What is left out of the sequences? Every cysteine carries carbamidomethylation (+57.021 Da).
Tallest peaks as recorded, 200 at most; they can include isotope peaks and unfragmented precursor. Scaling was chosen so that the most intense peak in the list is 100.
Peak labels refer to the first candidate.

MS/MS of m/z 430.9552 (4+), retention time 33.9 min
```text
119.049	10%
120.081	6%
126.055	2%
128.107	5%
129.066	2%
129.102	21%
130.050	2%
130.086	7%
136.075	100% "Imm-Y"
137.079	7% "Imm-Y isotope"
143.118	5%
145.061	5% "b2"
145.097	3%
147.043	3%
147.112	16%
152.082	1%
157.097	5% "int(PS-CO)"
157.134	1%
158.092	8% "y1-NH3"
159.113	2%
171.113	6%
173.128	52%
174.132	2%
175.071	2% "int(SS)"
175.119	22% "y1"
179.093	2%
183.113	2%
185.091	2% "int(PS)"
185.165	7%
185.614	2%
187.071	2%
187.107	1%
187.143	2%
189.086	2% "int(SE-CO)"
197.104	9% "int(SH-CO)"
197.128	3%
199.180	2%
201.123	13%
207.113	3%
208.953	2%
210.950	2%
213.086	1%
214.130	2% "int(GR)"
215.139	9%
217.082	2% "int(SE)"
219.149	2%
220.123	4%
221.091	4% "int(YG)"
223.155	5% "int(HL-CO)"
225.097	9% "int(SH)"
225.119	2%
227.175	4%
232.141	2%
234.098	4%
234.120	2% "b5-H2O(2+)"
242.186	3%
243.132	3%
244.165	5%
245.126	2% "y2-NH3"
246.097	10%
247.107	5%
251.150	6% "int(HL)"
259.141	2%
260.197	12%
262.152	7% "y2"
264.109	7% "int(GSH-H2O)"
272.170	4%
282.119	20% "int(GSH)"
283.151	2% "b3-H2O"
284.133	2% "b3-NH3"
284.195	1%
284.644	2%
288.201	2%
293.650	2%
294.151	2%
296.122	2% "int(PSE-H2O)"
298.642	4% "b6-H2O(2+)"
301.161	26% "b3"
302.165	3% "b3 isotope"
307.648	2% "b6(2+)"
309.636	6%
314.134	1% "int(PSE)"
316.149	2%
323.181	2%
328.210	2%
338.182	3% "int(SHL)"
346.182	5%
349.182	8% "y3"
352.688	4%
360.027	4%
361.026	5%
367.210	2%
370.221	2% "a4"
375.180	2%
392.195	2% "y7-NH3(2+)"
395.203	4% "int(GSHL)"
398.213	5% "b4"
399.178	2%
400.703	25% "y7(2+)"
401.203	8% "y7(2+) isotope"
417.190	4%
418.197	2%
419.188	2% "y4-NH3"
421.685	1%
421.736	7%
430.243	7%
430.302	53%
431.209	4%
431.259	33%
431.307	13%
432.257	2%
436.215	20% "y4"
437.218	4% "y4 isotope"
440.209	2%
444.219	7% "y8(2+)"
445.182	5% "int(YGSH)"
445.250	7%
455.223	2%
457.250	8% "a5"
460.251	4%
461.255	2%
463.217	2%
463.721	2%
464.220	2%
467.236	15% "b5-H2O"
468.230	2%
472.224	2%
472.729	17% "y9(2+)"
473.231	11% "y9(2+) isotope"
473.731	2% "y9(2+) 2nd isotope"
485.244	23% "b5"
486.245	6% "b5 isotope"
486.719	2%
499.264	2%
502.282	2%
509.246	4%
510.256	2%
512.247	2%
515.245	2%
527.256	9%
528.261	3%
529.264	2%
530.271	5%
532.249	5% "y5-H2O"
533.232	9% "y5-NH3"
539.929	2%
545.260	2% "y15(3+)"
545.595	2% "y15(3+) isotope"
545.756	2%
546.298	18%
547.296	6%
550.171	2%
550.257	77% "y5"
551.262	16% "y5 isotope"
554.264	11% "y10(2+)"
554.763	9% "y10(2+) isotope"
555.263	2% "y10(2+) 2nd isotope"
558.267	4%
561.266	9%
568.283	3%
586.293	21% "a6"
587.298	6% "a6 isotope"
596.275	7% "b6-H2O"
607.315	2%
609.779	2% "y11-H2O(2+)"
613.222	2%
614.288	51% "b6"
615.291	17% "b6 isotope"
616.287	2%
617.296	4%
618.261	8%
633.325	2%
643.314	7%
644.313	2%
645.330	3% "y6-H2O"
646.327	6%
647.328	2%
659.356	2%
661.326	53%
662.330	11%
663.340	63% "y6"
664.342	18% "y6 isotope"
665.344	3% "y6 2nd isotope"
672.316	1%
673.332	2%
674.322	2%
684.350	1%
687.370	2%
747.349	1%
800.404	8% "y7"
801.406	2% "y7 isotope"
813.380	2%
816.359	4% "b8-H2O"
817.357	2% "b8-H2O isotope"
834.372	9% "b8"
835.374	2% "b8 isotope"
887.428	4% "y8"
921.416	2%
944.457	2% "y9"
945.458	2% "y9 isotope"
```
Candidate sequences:
1. SGRPSEYGSHLNSSSR (prob. 99%)
Elemental formula: C69H109N25O27
Monoisotopic mass: 1719.7925 Da
Precursor error: -0.5 ppm
Intensity explained: 55%
Taxon: Mus musculus
Residues whose order the peaks leave open: none

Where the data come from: Origin (species): Mus musculus. Recorded for this sample: material: whole brain lysate immunoprecipitate; treatment: anti-Gαo IP, GDP; dose: 100 µM nucleotide; extract: gel plug in-gel tryptic digest. Proteins were digested with trypsin. Fragment spectra were generated by HCD and measured on Q Exactive Plus.